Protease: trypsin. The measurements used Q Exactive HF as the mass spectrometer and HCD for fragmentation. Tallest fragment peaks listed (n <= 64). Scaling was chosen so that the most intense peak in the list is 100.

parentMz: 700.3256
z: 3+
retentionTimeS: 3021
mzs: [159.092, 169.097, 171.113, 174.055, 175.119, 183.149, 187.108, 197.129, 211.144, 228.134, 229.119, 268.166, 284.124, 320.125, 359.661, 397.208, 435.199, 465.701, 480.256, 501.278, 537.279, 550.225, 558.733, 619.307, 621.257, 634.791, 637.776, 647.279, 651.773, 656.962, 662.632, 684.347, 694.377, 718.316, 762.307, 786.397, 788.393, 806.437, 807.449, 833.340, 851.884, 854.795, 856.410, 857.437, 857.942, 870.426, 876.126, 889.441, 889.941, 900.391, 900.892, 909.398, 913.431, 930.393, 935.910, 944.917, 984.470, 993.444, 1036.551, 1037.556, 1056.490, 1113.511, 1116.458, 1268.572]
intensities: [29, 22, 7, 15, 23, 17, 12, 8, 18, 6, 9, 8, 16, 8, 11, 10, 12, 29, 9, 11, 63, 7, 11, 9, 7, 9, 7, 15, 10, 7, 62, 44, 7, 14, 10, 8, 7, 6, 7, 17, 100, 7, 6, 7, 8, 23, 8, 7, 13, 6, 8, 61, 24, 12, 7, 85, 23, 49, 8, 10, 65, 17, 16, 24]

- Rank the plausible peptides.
  IPAN(deam)YRDPN(deam)GEWFGFSAR (prob. 99%)

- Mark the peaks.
  W immonium at 159.092 | int PA at 169.097 | y1 at 175.119 | a2 at 183.149 | b2 at 211.144 | int PAN(deam) at 284.124 | b4 at 397.208 | int N(deam)YR at 435.199 | y4 at 480.256 | y5 at 537.279 | int N(deam)YRD at 550.225 | y11++ at 634.791 | y17+++ at 662.632 | y6 at 684.347 | int PAN(deam)YRD at 718.316 | y14++ at 851.884 | y7 at 870.426 | y15-H2O++ at 900.391 | y15-NH3++ at 900.892 | y15++ at 909.398 | y16-H2O++ at 935.910 | y16++ at 944.917 | y17++ at 993.444 | y9 at 1056.490 | y11 at 1268.572